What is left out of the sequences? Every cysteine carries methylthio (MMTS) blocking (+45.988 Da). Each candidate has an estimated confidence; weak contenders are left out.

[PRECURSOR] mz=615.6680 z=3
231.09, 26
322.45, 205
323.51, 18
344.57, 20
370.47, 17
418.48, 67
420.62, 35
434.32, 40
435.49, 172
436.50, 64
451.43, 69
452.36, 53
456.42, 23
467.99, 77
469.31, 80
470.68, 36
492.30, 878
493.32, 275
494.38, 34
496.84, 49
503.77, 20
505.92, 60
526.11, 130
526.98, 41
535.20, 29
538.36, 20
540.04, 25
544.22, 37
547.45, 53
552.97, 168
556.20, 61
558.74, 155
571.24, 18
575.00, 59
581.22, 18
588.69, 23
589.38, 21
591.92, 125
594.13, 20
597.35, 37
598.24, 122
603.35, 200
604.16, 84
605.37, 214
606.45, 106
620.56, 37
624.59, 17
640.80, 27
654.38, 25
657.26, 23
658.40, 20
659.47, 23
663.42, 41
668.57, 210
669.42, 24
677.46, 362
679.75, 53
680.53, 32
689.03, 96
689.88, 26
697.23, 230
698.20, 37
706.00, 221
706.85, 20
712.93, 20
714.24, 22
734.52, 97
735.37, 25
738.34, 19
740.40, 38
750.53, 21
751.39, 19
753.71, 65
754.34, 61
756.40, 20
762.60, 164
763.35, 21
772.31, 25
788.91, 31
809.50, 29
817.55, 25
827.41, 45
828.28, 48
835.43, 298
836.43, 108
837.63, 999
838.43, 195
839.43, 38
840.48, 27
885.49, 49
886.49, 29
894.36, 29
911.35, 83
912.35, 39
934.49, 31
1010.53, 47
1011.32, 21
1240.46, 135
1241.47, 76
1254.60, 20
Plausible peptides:
- GNPTVEVDVVTELGLFR | 90%
Elemental formula: C82H133N21O27; Theoretical neutral mass: 1843.9680 Da; Precursor mass error: +7.7 ppm; Intensity explained: 62%; Backbone bonds with an ion: 12 of 16; Protein match: Enolase (BEMITA_LOCUS13484, A0A7S5HG60); Location: 16-32; Organism: Bemisia tabaci; Measured neutral mass: 1843.982 Da
Assigned peaks: y3 = 435.49, y4 = 492.30, y5 = 605.37, y6 = 734.52, y7 = 835.43, y8 = 934.49, y8 2+ = 467.99, y10 2+ = 575.00, y12 2+ = 689.03, y14 2+ = 788.91, y15 2+ = 837.63, b5 = 469.31, b6 = 598.24, b7 = 697.23, b9 = 911.35, b10 = 1010.53, b12 = 1240.46, b13 2+ = 677.46, b14 2+ = 706.00, b15 2+ = 762.60, b13-H2O 2+ = 668.57, y3 13C = 436.50, y4 13C = 493.32, y5 13C = 606.45, b7 13C = 698.20, y6 13C = 735.37, y7 13C = 836.43, b9 13C = 912.35, b12 13C = 1241.47

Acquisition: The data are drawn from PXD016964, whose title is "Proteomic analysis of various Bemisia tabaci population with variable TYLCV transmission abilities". Biological source: Bemisia tabaci. Sample details: material: whole adult insects; medium: cotton seedlings. The protease used was trypsin. Which instrument? LTQ Orbitrap Velos. Fragment m/z values are accurate only to about 0.5.